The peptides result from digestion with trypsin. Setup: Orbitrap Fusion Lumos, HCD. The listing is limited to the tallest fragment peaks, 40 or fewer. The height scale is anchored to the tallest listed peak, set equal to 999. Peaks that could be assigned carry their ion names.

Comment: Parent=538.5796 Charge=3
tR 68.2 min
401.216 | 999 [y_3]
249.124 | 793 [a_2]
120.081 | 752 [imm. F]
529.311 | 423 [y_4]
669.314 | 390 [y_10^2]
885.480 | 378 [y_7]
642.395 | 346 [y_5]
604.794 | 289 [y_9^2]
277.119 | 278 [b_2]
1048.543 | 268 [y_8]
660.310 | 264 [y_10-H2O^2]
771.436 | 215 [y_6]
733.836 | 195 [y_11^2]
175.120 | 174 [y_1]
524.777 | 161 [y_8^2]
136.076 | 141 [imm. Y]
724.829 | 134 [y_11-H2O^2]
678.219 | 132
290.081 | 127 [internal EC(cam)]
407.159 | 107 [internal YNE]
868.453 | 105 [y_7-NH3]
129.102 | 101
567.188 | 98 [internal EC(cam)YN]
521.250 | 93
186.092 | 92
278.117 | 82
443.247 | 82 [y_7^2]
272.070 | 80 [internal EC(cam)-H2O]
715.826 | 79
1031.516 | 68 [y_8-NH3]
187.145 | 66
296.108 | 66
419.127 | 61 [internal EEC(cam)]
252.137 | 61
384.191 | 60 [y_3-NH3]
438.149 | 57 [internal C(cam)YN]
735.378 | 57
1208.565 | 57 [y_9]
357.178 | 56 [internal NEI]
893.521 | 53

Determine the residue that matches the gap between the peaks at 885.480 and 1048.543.
For a gap of 163.063, the match is tyrosine (Y), with residue mass 163.063.

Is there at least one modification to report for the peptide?
Yes, carbamidomethylation on C4.

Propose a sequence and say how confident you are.
FEEC(cam)YNEIKPER
Chance of being right: 0.99